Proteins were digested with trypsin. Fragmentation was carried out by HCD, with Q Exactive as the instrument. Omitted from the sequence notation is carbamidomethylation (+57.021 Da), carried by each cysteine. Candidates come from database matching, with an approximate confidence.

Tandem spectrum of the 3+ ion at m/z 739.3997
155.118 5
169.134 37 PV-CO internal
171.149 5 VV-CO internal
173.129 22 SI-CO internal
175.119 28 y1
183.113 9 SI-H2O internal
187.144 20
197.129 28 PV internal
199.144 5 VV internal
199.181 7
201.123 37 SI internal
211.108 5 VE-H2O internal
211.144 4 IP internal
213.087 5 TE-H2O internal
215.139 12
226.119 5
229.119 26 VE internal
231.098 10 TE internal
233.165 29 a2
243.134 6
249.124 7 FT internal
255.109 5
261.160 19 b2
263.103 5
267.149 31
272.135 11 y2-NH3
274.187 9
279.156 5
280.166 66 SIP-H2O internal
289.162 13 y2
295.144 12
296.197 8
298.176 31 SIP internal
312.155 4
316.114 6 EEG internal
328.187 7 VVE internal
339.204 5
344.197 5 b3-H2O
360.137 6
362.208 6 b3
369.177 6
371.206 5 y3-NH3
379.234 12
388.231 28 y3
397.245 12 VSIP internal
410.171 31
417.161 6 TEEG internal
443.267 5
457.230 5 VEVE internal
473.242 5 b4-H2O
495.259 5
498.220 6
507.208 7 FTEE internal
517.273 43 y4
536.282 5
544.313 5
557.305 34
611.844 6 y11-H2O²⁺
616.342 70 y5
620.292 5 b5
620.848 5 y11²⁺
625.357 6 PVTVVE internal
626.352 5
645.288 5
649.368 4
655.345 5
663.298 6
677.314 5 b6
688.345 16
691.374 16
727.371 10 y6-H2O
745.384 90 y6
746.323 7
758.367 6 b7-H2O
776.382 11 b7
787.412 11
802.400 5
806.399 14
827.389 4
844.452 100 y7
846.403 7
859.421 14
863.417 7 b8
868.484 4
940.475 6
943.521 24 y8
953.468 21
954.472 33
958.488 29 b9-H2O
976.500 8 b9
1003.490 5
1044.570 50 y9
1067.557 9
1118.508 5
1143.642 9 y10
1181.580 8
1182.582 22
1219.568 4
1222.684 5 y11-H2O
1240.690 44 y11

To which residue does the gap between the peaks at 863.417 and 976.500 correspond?
The two peaks differ by 113.083; this matches leucine or isoleucine (L/I), residue mass 113.084.

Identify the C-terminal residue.
R, arginine.

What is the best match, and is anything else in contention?
1. IFTEEGVSIPVTVVEVEVNR | very strong
Apparently also in the isolation window: TITGASLLELTDSEVMPGEVR [z=3] - b2 215.14; y2 274.19; y5 557.31; y6 688.35; y7 787.41; y9 1003.49; y10 1118.51; y11 1219.57